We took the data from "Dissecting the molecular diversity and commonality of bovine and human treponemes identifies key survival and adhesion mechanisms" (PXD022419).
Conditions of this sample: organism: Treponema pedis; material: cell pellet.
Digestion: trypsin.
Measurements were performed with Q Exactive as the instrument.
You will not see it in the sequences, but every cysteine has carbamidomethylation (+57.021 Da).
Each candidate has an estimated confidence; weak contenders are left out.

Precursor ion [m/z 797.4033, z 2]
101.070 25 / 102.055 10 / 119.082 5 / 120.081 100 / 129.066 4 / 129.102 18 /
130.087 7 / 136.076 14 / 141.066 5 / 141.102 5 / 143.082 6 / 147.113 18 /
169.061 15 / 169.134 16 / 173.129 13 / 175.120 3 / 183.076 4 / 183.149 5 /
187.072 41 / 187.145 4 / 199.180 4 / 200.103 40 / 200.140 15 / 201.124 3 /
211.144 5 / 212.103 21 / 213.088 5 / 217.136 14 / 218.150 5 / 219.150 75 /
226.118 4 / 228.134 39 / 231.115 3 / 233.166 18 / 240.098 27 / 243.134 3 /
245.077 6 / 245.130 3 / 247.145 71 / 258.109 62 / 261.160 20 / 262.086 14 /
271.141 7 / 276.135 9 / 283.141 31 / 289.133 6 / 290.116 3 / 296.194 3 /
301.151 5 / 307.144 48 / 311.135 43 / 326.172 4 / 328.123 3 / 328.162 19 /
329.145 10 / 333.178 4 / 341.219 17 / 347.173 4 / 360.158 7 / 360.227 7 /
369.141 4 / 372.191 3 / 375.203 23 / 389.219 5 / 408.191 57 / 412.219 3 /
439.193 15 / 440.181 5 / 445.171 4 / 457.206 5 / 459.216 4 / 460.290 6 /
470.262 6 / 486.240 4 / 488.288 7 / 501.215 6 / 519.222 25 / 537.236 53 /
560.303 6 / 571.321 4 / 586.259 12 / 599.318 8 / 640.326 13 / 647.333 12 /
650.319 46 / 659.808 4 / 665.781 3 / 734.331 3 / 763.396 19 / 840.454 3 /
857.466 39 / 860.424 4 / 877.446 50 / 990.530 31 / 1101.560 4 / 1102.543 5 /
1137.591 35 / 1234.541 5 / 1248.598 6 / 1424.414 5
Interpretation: EGAAQFLNIIETCK
P(correct): 99%
Modifications: only the fixed ones
Monoisotopic mass: 1592.7868 Da
From protein: Sodium/dicarboxylate symporter (TPE_0759, S5ZT12)
Protein positions: 191-204
Observed mass: 1592.792 Da
Order not fixed by the main ion series: E1-G2
Marked peaks: 101.070 imm Q, 102.055 a1, 120.081 imm F, 129.066 internal GA, 129.102 y1-H2O, 130.087 y1-NH3, 143.082 internal AA, 147.113 y1, 169.061 b2-H2O, 187.072 b2, 200.103 internal AQ, 200.140 internal LN-CO, 228.134 internal LN, 233.166 internal FL-CO, 240.098 b3-H2O, 243.134 internal IE, 258.109 b3, 261.160 internal FL, 262.086 internal TC, 271.141 internal AAQ, 276.135 internal QF, 289.133 y2-H2O, 290.116 y2-NH3, 301.151 a4, 307.144 y2, 311.135 b4-H2O, 328.162 internal GAAQ, 329.145 b4, 341.219 internal LNI, 347.173 internal AQF, 375.203 internal FLN, 389.219 internal QFL, 408.191 y3, 439.193 b5-H2O, 440.181 b5-NH3, 457.206 b5, 470.262 internal NIIE, 488.288 internal FLNI, 519.222 y4-H2O, 537.236 y4, 560.303 y9-H2O²⁺, 586.259 b6-H2O, 650.319 y5, 763.396 y6, 860.424 y7-NH3, 877.446 y7, 990.530 y8, 1137.591 y9